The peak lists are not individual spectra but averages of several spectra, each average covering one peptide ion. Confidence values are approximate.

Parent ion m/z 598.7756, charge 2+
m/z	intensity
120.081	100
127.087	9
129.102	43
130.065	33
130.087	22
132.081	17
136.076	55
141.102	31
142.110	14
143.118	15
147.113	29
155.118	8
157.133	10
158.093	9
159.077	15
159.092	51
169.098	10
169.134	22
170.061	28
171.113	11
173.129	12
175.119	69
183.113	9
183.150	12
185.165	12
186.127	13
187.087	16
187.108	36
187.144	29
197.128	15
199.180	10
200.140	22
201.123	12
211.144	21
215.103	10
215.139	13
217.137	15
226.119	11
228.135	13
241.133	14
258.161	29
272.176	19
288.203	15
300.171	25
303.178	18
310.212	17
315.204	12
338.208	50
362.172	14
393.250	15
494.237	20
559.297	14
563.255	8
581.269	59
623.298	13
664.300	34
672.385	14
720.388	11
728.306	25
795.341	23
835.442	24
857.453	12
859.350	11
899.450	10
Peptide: Q[-17.0265]LLMM[+15.9949]SGFDR
Certainty: high
Modified residues: cyclisation to pyroglutamate on Q1 and oxidation on M5 | Chemical formula: C51H81N13O16S2 | Monoisotopic mass: 1195.5366 Da | Cleavages seen: 5 of 9 | Protein: Aspartate--tRNA ligase (aspS, P21889) | Residues: 199-208 | Order taken from the database: Q1-L3, G7-D9
Peak labels:
120.081  imm F
158.093  y(1)-NH3+
175.119  y(1)+
197.128  a(2)+
310.212  a(3)+
338.208  b(3)+
494.237  y(4)+
563.255  y(5)-H2O+
581.269  y(5)+
664.300  y(6)-CH4SO+
728.306  y(6)+
795.341  y(7)-CH4SO+
859.350  y(7)+

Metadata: The sample was obtained from Escherichia coli. Method used for fragmentation: HCD.